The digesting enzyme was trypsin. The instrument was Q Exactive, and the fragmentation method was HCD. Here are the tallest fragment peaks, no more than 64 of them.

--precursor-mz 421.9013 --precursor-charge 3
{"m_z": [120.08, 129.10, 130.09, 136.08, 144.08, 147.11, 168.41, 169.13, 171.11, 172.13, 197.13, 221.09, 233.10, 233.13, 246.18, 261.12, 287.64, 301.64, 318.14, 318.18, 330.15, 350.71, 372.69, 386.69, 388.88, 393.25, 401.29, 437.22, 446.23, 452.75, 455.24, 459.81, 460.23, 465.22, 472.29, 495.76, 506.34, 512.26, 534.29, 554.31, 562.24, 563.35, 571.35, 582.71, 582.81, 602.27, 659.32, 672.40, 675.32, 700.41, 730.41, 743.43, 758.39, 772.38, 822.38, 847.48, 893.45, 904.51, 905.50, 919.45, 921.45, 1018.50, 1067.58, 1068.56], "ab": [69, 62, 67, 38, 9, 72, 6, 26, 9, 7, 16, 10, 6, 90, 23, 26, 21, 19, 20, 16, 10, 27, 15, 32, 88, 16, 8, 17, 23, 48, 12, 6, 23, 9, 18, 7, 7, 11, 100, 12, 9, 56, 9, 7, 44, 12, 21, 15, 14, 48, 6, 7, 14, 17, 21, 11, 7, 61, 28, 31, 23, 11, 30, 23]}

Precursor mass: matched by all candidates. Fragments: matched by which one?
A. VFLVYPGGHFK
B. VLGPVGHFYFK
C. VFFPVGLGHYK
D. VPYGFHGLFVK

The answer is D.

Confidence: 99%
Ion assignments: y9++ at 534.29, int(PY-CO) at 233.13, y10+++ at 388.88, y1 at 147.11, immonium F at 120.08, y1-NH3 at 130.09, y1-H2O at 129.10, y8 at 904.51, y5 at 563.35, y6 at 700.41, y8++ at 452.75, y10++ at 582.81, immonium Y at 136.08, y9 at 1067.58, y6++ at 350.71, int(PY) at 261.12, a2 at 169.13, y2 at 246.18, int(PYG) at 318.14, int(GLF) at 318.18, b2 at 197.13, y3 at 393.25, int(PYGFH) at 602.27, int(FHGL) at 455.24, b9 at 1018.50, y7 at 847.48, int(YG) at 221.09, int(GL) at 171.11, y4 at 506.34